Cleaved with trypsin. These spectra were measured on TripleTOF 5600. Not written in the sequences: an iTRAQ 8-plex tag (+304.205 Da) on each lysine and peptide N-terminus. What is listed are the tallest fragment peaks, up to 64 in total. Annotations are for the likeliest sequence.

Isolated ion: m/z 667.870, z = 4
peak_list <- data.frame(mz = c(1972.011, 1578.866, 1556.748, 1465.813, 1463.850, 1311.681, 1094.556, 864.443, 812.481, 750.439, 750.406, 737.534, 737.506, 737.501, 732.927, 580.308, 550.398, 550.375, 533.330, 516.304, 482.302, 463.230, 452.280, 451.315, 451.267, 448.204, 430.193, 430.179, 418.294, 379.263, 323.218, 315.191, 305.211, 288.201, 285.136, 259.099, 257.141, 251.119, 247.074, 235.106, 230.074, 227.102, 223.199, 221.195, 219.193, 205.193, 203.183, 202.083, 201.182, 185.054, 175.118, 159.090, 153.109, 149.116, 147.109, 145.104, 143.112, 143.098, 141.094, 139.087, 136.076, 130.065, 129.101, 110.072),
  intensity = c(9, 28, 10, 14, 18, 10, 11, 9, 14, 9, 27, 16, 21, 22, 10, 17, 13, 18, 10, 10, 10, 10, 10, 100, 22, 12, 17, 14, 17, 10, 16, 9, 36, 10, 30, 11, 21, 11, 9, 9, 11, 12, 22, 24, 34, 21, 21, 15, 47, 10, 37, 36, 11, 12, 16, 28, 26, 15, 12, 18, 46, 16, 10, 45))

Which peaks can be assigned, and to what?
{"451.315": "y1", "550.398": "y2", "812.481": "y4", "737.506": "b1", "482.302": "b3++", "732.927": "b7++", "1578.866": "b8", "1972.011": "b11", "159.090": "immonium W", "305.211": "tag ion"}

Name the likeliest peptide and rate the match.
KPELWSDNFMDFVK
Confidence: firm, 99%

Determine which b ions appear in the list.
b1, b3, b7, b8 and b11.